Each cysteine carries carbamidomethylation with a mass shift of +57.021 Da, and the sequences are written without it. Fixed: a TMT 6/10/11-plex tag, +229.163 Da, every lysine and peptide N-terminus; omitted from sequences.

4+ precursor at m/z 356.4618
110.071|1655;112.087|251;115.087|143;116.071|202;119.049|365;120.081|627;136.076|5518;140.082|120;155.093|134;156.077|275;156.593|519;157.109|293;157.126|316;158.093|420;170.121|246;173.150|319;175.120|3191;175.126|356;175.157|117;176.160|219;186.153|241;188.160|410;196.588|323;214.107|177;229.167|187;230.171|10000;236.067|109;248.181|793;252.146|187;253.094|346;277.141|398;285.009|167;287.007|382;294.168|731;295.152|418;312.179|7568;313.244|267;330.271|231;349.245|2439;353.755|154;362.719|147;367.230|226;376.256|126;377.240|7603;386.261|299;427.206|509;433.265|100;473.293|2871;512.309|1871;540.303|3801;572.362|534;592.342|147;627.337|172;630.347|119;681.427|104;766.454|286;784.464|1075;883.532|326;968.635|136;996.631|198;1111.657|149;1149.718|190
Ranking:
* FYVKDHR, probability 0.99
Mods: only the fixed ones | Formula: C61[13C]8H105N15[15N]2O15 | Calculated monoisotopic mass: 1421.8185 Da | Precursor mass error: -0.3 ppm | Matched intensity: 87% | Bond coverage: 6 of 6 | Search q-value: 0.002
Annotated peaks:
mz,ion
175.12,y_1
312.18,y_2
156.59,y_2++
427.21,y_3
214.11,y_3++
784.46,y_4
883.53,y_5
377.24,b_1
540.30,b_2
996.63,b_4
1111.66,b_5
157.11,y_1-H2O
158.09,y_1-NH3
294.17,y_2-H2O
295.15,y_2-NH3
766.45,y_4-H2O
433.27,y_5-H2O++
349.25,a_1
512.31,a_2
968.64,a_4
253.09,int(DH)
473.29,int(KD)
572.36,int(VKD)
110.07,Imm-H
112.09,Imm-R-NH3
120.08,Imm-F
136.08,Imm-Y
230.17,cleaved tag

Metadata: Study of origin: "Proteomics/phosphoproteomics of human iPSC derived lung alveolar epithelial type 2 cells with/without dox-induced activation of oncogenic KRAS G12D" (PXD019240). Sample: Homo sapiens. Conditions of this sample: strain: iPSC line with NKX2-1 GFP and SFTPC tdTomato reporters; material: iPSC-derived alveolar epithelial type 2 cells; genotype: doxycycline-inducible KRAS G12D in AAVS1; extract: whole proteome; tmt mix: doxycycline vs vehicle. Enzyme: trypsin. The spectra were recorded on Q Exactive HF-X. Charge deconvolution was applied to those fragments whose charge was readable.